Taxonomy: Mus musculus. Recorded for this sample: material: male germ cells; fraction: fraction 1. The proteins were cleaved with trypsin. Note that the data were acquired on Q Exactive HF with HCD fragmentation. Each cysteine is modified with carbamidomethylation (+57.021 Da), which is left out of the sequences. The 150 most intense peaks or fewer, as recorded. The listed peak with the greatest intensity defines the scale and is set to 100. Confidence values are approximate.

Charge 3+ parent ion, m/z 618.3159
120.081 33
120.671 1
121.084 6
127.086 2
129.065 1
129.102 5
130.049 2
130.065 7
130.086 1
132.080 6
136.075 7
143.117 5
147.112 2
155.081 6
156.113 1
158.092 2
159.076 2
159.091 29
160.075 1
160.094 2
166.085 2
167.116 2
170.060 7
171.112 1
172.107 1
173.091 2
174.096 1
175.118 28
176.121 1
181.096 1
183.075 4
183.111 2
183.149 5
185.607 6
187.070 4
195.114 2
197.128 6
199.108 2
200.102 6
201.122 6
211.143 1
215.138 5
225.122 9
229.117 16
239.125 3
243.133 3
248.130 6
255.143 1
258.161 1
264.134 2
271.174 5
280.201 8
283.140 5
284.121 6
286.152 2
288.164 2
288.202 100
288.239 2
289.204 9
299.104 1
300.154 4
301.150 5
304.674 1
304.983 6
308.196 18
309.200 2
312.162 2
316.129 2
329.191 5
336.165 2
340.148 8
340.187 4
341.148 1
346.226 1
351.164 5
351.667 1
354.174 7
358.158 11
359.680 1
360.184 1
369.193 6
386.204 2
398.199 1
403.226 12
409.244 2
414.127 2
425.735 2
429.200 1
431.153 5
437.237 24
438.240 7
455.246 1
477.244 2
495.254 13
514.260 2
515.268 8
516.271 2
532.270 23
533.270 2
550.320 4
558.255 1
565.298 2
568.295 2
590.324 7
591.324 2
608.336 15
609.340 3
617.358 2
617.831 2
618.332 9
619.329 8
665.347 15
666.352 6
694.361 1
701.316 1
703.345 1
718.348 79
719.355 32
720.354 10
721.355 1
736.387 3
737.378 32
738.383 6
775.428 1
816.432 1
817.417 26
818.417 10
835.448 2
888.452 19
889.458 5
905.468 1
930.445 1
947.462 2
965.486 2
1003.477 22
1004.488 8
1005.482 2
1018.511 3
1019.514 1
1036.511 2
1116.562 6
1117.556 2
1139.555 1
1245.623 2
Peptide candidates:
1) QATPPIELDAVWEDIR 0.99
Modified residues: none | Formula: C83H129N21O27 | Precursor mass error: -5.8 ppm | Explained intensity: 78% | Backbone bonds with an ion: 14 of 15 | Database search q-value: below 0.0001 | Protein: Pre-mRNA-processing factor 40 homolog A (Prpf40a, Q9R1C7) | Location: 752-767 | Taxon: Mus musculus | Neutral mass: 1851.926 Da
Fragment annotation: 143.117 is internal AV-CO | 155.081 is internal AT-H2O | 158.092 is y1-NH3+ | 159.076 is internal DA-CO | 159.091 is imm. W | 160.094 is imm. W iso1 | 167.116 is internal PP-CO | 171.112 is internal AV | 172.107 is a2+ | 173.091 is internal AT | 175.118 is y1+ | 176.121 is y1+ iso1 | 181.096 is internal TP-H2O | 183.075 is b2-NH3+ | 183.149 is internal PI-CO | 187.070 is internal DA | 195.114 is internal PP | 199.108 is internal TP | 200.102 is b2+ | 201.122 is internal LD-CO | 211.143 is internal PI | 215.138 is internal IE-CO | 225.122 is internal IE-H2O | 229.117 is internal LD | 243.133 is internal IE | 258.161 is internal VW-CO | 271.174 is y2-NH3+ | 283.140 is b3-H2O+ | 284.121 is b3-NH3+ | 286.152 is internal VW | 288.202 is y2+ | 289.204 is y2+ iso1 | 300.154 is internal LDA | 301.150 is b3+ | 308.196 is internal PPI | 309.200 is internal PPI iso1 | 316.129 is internal WE | 340.148 is internal ELD-H2O | 340.187 is internal PIE | 341.148 is internal ELD-H2O iso1 | 351.164 is y5-NH3++ | 351.667 is y5-NH3++ iso1 | 358.158 is internal ELD | 359.680 is y5++ | 360.184 is y5++ iso1 | 386.204 is y3-NH3+ | 398.199 is b4+ | 403.226 is y3+ | 409.244 is internal TPPI | 431.153 is internal WED | 437.237 is internal PPIE | 438.240 is internal PPIE iso1 | 477.244 is b5-H2O+ | 495.254 is b5+ | 514.260 is y4-H2O+ | 532.270 is y4+ | 533.270 is y4+ iso1 | 550.320 is internal PPIEL | 568.295 is internal PIELD | 590.324 is b6-H2O+ | 591.324 is b6-H2O+ iso1 | 608.336 is b6+ | 609.340 is b6+ iso1 | 665.347 is internal PPIELD | 666.352 is internal PPIELD iso1 | 701.316 is y5-NH3+ | 718.348 is y5+ | 719.355 is y5+ iso1 | 720.354 is y5+ iso2 | 721.355 is y5+ iso3 | 737.378 is b7+ | 738.383 is b7+ iso1 | 817.417 is y6+ | 818.417 is y6+ iso1 | 888.452 is y7+ | 889.458 is y7+ iso1 | 965.486 is b9+ | 1003.477 is y8+ | 1004.488 is y8+ iso1 | 1018.511 is b10-H2O+ | 1019.514 is b10-H2O+ iso1 | 1116.562 is y9+ | 1117.556 is y9+ iso1